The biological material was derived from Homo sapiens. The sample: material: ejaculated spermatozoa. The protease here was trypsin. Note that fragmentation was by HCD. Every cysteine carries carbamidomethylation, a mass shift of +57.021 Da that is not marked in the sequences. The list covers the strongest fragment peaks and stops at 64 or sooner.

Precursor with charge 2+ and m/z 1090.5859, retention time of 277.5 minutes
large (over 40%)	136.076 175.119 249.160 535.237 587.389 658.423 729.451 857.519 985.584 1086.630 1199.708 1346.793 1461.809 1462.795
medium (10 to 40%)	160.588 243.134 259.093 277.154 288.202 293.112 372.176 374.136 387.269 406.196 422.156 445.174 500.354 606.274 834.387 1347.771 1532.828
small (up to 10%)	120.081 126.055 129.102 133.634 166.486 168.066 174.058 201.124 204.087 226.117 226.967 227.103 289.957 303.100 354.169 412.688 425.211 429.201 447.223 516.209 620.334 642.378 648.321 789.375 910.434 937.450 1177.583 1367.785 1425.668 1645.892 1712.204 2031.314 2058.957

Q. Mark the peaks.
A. 175.119 = y1 +R, 288.202 = y2 +I, 387.269 = y3 +V, 500.354 = y4 +L, 587.389 = y5 +S, 658.423 = y6 +A, 729.451 = y7 +A, 857.519 = y8 +Q, 985.584 = y9 +Q, 1086.630 = y10 +T, 1199.708 = y11 +L, 1346.793 = y12 +F, 1461.809 = y13 +D, 1532.828 = y14 +A, 277.154 = b2 +LY, 406.196 = b3 +E, 535.237 = b4 +E, 648.321 = b5 +L, 834.387 = b7 +AD, 1177.583 = b10-18, 249.160 = a2, 201.124 = int SL, 243.134 = int EL, 259.093 = int EE, 293.112 = int YE, 372.176 = int EEL, 422.156 = int YEE, 429.201 = int ELAD, 447.223 = int LADF, 120.081 = immonium F, 136.076 = immonium Y

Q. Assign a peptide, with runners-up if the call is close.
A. LYEELADFLTQQAASLVIR
Confidence: 99%

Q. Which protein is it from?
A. Coiled-coil domain-containing protein 116 (CCDC116, Q8IYX3), residues 431 to 449.

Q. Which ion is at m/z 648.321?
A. The peak at m/z 648.321 is the ion b5, which here means the first 5 residues (LYEEL), charge 1+.